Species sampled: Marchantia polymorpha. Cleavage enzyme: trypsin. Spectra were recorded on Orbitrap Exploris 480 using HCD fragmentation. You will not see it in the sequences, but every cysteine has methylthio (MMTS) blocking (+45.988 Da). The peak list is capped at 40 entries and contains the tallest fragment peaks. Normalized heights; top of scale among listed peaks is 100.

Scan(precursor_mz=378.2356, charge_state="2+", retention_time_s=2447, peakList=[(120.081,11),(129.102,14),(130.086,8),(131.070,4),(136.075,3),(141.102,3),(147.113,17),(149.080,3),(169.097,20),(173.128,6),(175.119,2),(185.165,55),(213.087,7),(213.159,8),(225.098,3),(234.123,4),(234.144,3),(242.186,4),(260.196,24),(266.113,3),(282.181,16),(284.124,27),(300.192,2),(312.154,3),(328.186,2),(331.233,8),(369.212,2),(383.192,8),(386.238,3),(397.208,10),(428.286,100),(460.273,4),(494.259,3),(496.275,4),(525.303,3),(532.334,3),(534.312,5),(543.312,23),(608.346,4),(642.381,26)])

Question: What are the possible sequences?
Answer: IVDPALK [almost certain, 99%]

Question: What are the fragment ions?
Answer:
* 147.113 = y1
* 260.196 = y2
* 331.233 = y3
* 428.286 = y4
* 543.312 = y5
* 642.381 = y6
* 213.159 = b2
* 328.186 = b3
* 496.275 = b5
* 129.102 = y1-H2O
* 130.086 = y1-NH3
* 242.186 = y2-H2O
* 525.303 = y5-H2O
* 185.165 = a2
* 300.192 = a3
* 141.102 = internal PA-CO
* 169.097 = internal PA
* 213.087 = internal DP
* 282.181 = internal PAL
* 284.124 = internal DPA
* 312.154 = internal VDP
* 383.192 = internal VDPA
* 397.208 = internal DPAL

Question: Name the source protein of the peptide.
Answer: Protein kinase domain-containing protein (AXG93_2865s1050, A0A176W6P8), residues 828 to 834.